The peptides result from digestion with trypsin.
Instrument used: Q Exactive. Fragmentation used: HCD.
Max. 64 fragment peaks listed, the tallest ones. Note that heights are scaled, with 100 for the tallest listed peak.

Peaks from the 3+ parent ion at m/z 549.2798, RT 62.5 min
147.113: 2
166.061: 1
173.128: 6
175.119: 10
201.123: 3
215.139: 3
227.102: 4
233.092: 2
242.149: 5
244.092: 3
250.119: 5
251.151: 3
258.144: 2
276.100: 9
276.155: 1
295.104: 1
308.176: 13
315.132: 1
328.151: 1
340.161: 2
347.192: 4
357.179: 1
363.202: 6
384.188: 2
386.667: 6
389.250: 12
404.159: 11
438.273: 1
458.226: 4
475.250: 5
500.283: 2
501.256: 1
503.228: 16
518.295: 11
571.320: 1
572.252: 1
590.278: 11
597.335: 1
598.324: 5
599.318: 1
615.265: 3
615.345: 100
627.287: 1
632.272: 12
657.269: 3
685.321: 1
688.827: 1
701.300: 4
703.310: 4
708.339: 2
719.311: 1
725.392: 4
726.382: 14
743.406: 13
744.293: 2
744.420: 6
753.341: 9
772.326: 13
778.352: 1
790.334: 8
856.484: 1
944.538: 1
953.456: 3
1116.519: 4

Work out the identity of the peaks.
| m/z | ion |
|---|---|
| 175.119 | y1 |
| 389.250 | y3 |
| 518.295 | y4 |
| 615.345 | y5 |
| 308.176 | y5²⁺ |
| 743.406 | y6 |
| 856.484 | y7 |
| 276.100 | b2 |
| 404.159 | b3 |
| 503.228 | b4 |
| 632.272 | b5 |
| 703.310 | b6 |
| 790.334 | b7 |
| 500.283 | y4-H2O |
| 597.335 | y5-H2O |
| 598.324 | y5-NH3 |
| 725.392 | y6-H2O |
| 726.382 | y6-NH3 |
| 363.202 | y6-H2O²⁺ |
| 340.161 | b3-CH4SO |
| 772.326 | b7-H2O |
| 173.128 | int SL-CO |
| 201.123 | int SL |
| 215.139 | int TL |
| 227.102 | int PE |
| 242.149 | int LQ |
| 328.151 | int PET |
| 357.179 | int QVE |

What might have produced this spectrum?
M[Oxidation]QQVEASLQPETLR (0.99)